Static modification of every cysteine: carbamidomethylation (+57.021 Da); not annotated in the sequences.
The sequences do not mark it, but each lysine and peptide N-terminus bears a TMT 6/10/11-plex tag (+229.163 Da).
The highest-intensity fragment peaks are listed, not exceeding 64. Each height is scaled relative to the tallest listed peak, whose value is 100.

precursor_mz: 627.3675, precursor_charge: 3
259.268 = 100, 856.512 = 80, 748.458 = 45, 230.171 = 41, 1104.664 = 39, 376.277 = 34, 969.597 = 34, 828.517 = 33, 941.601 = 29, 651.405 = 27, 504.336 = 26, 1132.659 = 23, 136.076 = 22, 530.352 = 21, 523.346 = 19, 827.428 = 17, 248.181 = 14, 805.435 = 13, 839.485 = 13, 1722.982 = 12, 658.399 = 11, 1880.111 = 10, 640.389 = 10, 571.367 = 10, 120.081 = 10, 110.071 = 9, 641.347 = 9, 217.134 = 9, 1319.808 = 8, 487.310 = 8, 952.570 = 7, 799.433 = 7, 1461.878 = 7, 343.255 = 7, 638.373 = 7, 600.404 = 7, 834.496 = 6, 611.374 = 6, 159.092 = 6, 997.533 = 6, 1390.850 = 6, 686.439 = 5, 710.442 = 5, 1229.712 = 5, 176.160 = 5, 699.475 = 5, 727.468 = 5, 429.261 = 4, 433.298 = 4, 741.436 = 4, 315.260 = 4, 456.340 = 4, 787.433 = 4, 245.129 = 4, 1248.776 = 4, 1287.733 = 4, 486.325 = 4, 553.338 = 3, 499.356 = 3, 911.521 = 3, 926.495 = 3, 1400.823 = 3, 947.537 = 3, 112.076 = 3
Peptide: LREVELYPFQK - highly likely
PTMs: only the fixed ones
Chemical formula: C83[13C]8H144N18[15N]2O22
Mass error: -8.8 ppm
Intensity explained: 61%
Taxon: Bacillus subtilis
Neutral mass: 1879.081 Da
Order taken from the database: E3-V4
Labelled peaks: y1 (376.277) | y2 (504.336) | y3 (651.405) | y4 (748.458) | y5 (911.521) | b1 (343.255) | b2 (499.356) | b4 (727.468) | b5 (856.512) | b6 (969.597) | b7 (1132.659) | b8 (1229.712) | y2-18 (486.325) | y2-17 (487.310) | b3-17 (611.374) | b4-17 (710.442) | b5-17 (839.485) | b6-17 (952.570) | a1 (315.260) | a3 (600.404) | a4 (699.475) | a5 (828.517) | a6 (941.601) | a7 (1104.664) | precursor (1880.111) | int(PF-28) (217.134) | int(PF) (245.129) | imm(F) (120.081) | imm(Y) (136.076) | tag ion (230.171)

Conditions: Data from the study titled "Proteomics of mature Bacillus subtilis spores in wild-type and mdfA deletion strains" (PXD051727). The sample was taken from Bacillus subtilis PY79. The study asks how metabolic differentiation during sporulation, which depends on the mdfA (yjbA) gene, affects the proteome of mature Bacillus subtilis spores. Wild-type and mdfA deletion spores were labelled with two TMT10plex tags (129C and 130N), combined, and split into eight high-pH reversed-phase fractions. Recorded for this sample: strain: PY79; material: mature spores; extract: high pH reversed-phase peptide fraction; fraction: 6. Enzymatic digestion was performed using trypsin. MS instrument: Orbitrap Fusion.